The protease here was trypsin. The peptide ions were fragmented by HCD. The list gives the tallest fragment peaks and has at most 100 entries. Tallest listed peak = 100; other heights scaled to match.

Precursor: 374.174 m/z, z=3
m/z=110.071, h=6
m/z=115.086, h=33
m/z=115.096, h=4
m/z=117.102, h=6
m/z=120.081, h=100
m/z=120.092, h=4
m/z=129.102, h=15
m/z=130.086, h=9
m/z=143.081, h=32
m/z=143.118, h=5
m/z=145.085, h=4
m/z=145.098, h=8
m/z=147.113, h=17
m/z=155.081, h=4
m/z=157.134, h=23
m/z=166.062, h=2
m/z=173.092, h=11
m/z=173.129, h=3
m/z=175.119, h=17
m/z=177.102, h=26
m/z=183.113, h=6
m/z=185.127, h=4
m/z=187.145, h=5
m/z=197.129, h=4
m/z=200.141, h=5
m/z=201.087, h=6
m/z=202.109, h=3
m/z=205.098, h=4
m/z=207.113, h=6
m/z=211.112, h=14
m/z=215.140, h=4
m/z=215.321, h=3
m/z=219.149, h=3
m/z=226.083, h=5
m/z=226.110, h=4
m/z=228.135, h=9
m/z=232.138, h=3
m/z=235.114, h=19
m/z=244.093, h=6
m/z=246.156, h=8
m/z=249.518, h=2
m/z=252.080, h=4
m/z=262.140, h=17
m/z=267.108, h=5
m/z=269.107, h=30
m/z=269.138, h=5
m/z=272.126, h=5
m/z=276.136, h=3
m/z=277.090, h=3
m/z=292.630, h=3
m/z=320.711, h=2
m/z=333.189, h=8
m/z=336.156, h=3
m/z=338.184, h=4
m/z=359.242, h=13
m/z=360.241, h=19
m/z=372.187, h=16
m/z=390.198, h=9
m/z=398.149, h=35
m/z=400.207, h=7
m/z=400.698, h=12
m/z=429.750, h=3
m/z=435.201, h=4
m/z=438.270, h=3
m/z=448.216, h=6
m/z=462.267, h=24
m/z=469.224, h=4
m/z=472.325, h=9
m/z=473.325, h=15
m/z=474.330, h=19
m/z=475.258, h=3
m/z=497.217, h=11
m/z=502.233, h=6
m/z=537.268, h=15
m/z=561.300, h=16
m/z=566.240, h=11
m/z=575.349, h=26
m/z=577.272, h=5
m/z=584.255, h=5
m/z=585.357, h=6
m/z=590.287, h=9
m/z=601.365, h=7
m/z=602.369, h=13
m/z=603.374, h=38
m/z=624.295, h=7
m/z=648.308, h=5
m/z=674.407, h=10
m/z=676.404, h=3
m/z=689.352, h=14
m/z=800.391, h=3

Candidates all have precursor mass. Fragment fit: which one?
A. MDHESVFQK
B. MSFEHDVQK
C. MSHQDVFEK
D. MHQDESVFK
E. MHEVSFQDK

The answer is MHEVSFQDK, option E. Matches among the b and y ions: 1 for A, 1 for B, 1 for C, 3 for D and 11 for E.

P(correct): 99%
Fragment ions: 110.071 = imm(H), 120.081 = imm(F), 129.102 = y1-H2O, 130.086 = y1-NH3, 147.113 = y1, 262.140 = y2, 269.107 = b2, 269.138 = y4^2+, 292.630 = b5^2+, 372.187 = y3-H2O, 390.198 = y3, 398.149 = b3, 469.224 = a4, 497.217 = b4, 537.268 = y4, 566.240 = b5-H2O, 584.255 = b5, 624.295 = y5